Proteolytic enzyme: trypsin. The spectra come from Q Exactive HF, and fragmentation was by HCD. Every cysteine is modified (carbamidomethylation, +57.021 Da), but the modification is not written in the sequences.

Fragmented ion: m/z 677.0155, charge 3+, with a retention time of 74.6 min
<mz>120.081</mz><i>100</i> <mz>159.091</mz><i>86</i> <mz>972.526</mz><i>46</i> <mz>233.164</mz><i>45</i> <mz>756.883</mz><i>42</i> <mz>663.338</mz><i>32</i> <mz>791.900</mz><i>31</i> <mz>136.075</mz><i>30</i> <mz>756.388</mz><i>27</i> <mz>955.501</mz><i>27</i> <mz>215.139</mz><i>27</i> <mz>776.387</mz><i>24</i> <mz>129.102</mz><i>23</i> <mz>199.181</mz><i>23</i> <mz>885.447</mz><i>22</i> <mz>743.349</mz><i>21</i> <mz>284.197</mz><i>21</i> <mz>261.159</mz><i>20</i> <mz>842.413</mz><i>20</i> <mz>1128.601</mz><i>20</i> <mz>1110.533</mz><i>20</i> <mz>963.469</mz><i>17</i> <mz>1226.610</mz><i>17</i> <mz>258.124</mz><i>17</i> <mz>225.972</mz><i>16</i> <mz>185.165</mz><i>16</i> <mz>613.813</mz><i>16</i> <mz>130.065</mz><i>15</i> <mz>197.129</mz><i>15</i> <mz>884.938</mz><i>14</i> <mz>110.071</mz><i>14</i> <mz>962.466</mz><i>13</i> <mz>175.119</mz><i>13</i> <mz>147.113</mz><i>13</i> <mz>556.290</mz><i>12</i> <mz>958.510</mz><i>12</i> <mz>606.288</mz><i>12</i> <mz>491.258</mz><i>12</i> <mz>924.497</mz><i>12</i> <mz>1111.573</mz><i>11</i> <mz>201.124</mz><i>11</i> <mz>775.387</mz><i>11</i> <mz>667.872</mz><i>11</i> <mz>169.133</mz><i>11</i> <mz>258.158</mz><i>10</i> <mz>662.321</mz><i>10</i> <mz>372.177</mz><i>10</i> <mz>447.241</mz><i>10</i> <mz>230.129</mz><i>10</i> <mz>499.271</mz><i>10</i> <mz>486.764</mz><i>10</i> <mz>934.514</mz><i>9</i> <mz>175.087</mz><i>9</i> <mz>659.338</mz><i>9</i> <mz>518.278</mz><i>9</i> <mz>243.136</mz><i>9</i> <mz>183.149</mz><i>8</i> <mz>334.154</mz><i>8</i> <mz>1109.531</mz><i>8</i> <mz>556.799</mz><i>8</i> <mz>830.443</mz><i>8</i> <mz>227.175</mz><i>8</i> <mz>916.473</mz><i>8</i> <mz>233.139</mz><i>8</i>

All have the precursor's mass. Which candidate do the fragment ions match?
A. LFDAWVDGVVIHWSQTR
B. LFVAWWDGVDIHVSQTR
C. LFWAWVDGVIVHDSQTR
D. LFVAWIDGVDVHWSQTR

C, sequence LFWAWVDGVIVHDSQTR. Counting the matched b and y ions gives 5 for A, 9 for B, 18 for C and 4 for D.

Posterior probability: 0.99
Identified fragments:
175.119: y1
491.258: y4
606.288: y5
743.349: y6
372.177: y6(2+)
842.413: y7
955.501: y8
1111.573: y10
556.290: y10(2+)
1226.610: y11
613.813: y11(2+)
663.338: y12(2+)
756.388: y13(2+)
791.900: y14(2+)
884.938: y15(2+)
261.159: b2
447.241: b3
518.278: b4
258.158: y2-18
233.164: a2
230.129: internal WA-28
258.124: internal WA
334.154: internal FW
110.071: imm(H)
120.081: imm(F)
159.091: imm(W)
756.883: y13(2+) iso1
885.447: y15(2+) iso1